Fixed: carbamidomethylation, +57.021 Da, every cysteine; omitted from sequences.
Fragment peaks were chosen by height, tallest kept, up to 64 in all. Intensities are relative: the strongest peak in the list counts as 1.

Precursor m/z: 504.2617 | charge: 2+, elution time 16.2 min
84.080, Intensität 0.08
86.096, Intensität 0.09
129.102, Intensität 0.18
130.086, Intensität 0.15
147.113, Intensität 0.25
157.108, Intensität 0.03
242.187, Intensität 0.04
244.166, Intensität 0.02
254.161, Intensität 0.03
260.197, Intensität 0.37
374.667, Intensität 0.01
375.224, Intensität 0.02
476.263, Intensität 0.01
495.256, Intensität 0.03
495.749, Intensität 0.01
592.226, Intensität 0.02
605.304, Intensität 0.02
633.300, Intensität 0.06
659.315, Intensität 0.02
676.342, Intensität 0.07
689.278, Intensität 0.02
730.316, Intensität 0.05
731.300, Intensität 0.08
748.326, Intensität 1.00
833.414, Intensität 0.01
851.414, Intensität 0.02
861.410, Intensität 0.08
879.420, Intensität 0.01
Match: RPSYEDIK (secure, 99%)
Modifications: none | Chemical formula: C44H70N12O15 | Matched intensity: 93% | Backbone bonds with an ion: 5 of 7 | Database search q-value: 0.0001 | From protein: Uncharacterized protein (KIW84_062084, A0A9D5A360) | Position in protein: 116-123 | Neutral mass: 1006.509 Da
Peak annotations: b6 at 748.326; y2 at 260.197; y1 at 147.113; y1-H2O at 129.102; y1-NH3 at 130.086; immonium L/I at 86.096; immonium K-NH3 at 84.080; b7 at 861.410; b6-NH3 at 731.300; b5 at 633.300; b6-H2O at 730.316; y2-H2O at 242.187; b2 at 254.161; precursor-H2O++ at 495.256; y7 at 851.414; int(PSYED) at 592.226; a5 at 605.304; y3 at 375.224; precursor-NH3++ at 495.749; b6++ at 374.667; a7 at 833.414

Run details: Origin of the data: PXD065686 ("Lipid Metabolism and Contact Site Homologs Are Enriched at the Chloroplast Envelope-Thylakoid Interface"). Derived from Lathyrus oleraceus. Peptides were produced with trypsin as the protease. Tandem mass spectra were obtained on Orbitrap Eclipse.